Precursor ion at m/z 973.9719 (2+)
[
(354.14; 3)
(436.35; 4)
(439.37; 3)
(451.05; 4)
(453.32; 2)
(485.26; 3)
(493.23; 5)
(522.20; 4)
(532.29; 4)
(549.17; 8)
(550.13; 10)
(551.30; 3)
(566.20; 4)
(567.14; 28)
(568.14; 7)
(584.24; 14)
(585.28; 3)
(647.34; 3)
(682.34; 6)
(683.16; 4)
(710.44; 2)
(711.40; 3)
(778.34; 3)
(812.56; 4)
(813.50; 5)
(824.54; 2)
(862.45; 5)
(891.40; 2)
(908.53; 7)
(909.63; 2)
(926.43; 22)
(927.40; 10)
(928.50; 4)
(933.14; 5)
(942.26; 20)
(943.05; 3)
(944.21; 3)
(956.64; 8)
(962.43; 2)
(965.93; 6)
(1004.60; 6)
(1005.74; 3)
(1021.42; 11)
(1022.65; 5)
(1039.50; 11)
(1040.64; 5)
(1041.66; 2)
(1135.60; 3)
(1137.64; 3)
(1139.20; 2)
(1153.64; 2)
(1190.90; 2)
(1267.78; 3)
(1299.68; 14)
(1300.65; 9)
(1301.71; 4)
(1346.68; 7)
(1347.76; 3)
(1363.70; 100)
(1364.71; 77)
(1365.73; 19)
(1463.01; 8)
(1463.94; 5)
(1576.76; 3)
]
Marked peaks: 711.40 = y5; 926.43 = y7; 1039.50 = y8; 1363.70 = y11; 682.34 = y11 2+; 1576.76 = y13; 824.54 = y14 2+; 485.26 = b6; 584.24 = b7; 908.53 = b10; 1346.68 = y11-NH3; 354.14 = b5-NH3; 566.20 = b7-H2O; 567.14 = b7-NH3; 778.34 = b9-NH3; 891.40 = b10-NH3; 1004.60 = b11-NH3; 1021.42 = b11 or y8-H2O; 568.14 = b7-NH3 isotope; 585.28 = b7 isotope; 909.63 = b10 isotope; 927.40 = y7 isotope; 1005.74 = b11-NH3 isotope; 1040.64 = y8 isotope; 1347.76 = y11-NH3 isotope; 1364.71 = y11 isotope
Top hit: GGGQANVPNLLNTM[+15.9949]M[+15.9949]ELR
Est. probability: 90%
Next best: nothing close
Formula: C79H135N25O28S2 | Share of listed intensity explained: 63% | Backbone bonds with an ion: 7 of 17 | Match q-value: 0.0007 | Protein: Chromodomain-helicase-DNA-binding protein 7 (CHD7, Q9P2D1) | Organism: Homo sapiens | Order not shown by the fragments: G1-Q4, P8-L10, N12-T13, M14-R18

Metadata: The material is from Homo sapiens. Proteolysis was carried out with trypsin. Measured on LTQ Orbitrap Velos (CID). Fragment tolerance: 0.5 m/z.